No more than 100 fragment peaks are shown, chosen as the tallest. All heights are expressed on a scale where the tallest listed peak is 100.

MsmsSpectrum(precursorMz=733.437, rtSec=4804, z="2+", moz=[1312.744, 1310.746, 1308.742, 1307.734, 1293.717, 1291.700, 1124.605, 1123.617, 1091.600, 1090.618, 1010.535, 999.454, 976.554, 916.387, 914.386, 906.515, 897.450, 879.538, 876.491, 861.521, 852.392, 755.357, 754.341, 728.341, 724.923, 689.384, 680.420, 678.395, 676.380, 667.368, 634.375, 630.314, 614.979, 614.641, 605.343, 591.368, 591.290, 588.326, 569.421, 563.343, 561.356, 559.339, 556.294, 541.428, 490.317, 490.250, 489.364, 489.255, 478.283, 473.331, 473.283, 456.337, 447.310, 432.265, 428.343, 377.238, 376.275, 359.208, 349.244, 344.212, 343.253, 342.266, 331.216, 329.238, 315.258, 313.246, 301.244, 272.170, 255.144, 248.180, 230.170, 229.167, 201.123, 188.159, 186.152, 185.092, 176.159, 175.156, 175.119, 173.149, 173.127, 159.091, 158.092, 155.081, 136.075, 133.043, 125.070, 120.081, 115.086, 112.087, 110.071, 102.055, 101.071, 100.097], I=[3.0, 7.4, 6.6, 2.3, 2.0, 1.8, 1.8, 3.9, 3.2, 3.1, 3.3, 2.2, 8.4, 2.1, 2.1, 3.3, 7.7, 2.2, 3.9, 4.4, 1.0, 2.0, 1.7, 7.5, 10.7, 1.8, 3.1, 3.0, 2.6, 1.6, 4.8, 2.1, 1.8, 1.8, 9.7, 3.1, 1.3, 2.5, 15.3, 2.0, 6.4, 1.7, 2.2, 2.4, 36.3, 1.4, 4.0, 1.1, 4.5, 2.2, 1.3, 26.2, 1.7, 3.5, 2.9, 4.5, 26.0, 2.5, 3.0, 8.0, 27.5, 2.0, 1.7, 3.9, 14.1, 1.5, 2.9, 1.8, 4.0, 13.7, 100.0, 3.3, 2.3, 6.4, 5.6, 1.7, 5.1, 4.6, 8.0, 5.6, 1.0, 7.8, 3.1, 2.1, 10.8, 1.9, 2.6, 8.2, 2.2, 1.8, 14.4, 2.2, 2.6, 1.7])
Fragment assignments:
y1: 376.275
y2: 490.317
y3: 605.343
y5: 897.450
y6: 1010.535
y7: 1123.617
b1: 343.253
b2: 456.337
b3: 569.421
b5: 861.521
b6: 976.554
a1: 315.258
a2: 428.343
a3: 541.428
p-NH3++: 724.923
E immonium: 102.055
Y immonium: 136.075
tag ion: 230.170
Best match: [TMT6plex]-LLIYEN[Deamidated]NK[TMT6plex] [99%]
PTMs: a TMT 6/10/11-plex tag on the N-terminus, deamidation on N6 and a TMT 6/10/11-plex tag on K8; Chemical formula: C62[13C]8H114N12[15N]2O19; Monoisotopic mass: 1464.8594 Da; Share of listed intensity explained: 54%; Neutral mass: 1464.859 Da

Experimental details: Sample: Felis catus. Conditions of this sample: material: serum. Peptides were generated by digestion with trypsin. Data were collected on Q Exactive.